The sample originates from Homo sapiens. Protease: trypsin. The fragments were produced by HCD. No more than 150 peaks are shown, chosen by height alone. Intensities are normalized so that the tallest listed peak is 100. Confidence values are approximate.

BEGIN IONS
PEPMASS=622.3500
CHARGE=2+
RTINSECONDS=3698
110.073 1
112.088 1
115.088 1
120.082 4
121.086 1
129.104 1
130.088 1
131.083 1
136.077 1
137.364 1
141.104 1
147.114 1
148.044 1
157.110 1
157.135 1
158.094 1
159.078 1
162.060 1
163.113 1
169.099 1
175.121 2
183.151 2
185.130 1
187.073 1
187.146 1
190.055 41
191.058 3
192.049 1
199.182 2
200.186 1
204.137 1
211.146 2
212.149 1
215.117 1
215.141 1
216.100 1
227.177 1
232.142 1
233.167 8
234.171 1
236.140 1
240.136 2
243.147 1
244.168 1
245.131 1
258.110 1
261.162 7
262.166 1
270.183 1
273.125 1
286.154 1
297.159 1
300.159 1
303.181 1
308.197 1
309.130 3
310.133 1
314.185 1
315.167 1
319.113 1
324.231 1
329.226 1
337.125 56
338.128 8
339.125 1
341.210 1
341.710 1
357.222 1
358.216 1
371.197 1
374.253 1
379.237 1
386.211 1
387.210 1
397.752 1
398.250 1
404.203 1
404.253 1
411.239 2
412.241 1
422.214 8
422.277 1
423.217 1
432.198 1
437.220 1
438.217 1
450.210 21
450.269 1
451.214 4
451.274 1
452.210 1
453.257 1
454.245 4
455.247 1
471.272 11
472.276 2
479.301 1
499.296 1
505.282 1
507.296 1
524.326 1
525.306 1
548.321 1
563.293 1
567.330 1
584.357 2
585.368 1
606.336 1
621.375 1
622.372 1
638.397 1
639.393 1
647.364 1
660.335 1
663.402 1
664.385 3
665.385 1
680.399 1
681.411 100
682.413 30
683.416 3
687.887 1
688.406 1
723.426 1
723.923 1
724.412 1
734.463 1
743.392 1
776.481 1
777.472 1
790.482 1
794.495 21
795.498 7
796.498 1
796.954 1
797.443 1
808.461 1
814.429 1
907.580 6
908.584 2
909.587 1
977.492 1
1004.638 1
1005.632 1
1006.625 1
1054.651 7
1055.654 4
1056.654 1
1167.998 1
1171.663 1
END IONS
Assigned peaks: Imm-R-NH3 112.088, Imm-F 120.082, Imm-F isotope 121.086, internal PA-CO 141.104, y1-H2O 157.110, y1-NH3 158.094, a1 162.060, internal PA 169.099, y1 175.121, internal LP-CO 183.151, b1 190.055, b1 isotope 191.058, internal LL-CO 199.182, internal LL-CO isotope 200.186, internal LP 211.146, internal LP isotope 212.149, y2-NH3 215.117, internal LL 227.177, y2 232.142, internal FL-CO 233.167, internal FL-CO isotope 234.171, y5 2+ 236.140, internal PAA 240.136, internal FL 261.162, internal FL isotope 262.166, b2-CH4SO 273.125, y3-NH3 286.154, internal PAAG 297.159, y3 303.181, internal PLP 308.197, a2 309.130, a2 isotope 310.133, b2-H2O 319.113, internal LLP 324.231, b2 337.125, b2 isotope 338.128, y7 2+ 341.210, y7 2+ isotope 341.710, internal PLPA 379.237, b3-CH4SO 386.211, y8 2+ 397.752, y8 2+ isotope 398.250, a3 422.214, a3 isotope 423.217, b3-H2O 432.198, b3 450.210, b3 isotope 451.214, y5-NH3 454.245, y5-NH3 isotope 455.247, y5 471.272, y5 isotope 472.276, b4-CH4SO 499.296, internal PLPAAG 507.296, b4 563.293, y6-NH3 567.330, y6 584.357, y7-NH3 664.385, y7-NH3 isotope 665.385, y7 681.411, y7 isotope 682.413, y7 2nd isotope 683.416, y8-NH3 777.472, y8 794.495, y8 isotope 795.498, y8 2nd isotope 796.498, y9 907.580, y9 isotope 908.584, y9 2nd isotope 909.587, y10 1054.651, y10 isotope 1055.654, y10 2nd isotope 1056.654
Rank 1: [+42.0106]-M[+15.9949]FLLPLPAAGR (near certain, 99%)
Elemental formula: C58H94N14O14S; Mass error: +4.8 ppm; Matched intensity: 93%; Bonds covered: 9 of 10; From protein: Cytosol aminopeptidase (LAP3, P28838); Protein positions: 1-11; Organism: Homo sapiens; Measured neutral mass: 1242.685 Da